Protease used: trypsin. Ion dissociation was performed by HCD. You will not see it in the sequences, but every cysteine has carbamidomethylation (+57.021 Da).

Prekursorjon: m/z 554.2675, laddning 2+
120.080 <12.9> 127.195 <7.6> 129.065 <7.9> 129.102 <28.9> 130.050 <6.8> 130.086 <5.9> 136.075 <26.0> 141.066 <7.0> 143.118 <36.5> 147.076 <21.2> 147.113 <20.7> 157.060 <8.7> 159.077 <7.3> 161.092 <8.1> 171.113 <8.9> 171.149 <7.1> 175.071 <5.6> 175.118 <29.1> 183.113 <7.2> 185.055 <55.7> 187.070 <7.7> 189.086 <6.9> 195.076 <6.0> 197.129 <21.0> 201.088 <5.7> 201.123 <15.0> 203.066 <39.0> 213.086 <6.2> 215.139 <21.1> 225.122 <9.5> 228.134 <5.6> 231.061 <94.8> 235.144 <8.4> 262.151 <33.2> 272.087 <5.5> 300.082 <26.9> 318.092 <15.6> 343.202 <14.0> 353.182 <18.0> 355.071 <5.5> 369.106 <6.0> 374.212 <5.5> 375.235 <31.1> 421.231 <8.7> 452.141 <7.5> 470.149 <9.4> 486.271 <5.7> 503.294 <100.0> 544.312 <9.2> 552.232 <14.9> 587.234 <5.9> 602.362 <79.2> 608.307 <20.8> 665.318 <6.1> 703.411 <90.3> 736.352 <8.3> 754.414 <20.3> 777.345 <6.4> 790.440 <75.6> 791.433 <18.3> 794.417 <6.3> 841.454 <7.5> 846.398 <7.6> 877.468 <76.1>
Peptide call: DDSSTVQLSR - 99%
Mods: none; Elemental formula: C43H74N14O20; Calculated monoisotopic mass: 1106.5204 Da; Error: +0.1 ppm; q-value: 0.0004; Neutral mass: 1106.520 Da; Termini: one end was not made by the enzyme
What each peak is: y(4) 503.294, b(2) 231.061, y(6) 703.411, y(5) 602.362, y(8) 877.468, y(7) 790.440, a(2) 203.066, y(2) 262.151, y(3) 375.235, y(1) 175.118, b(3)-H2O 300.082, internal SS-CO 147.076, b(3) 318.092, internal TV 201.123, y(6)-H2O(2+) 343.202, internal SS-H2O 157.060, internal ST-CO 161.092, internal TV-H2O 183.113, internal ST 189.086, b(6)-H2O 587.234, y(4)-NH3 486.271, internal VQ 228.134, internal SS 175.071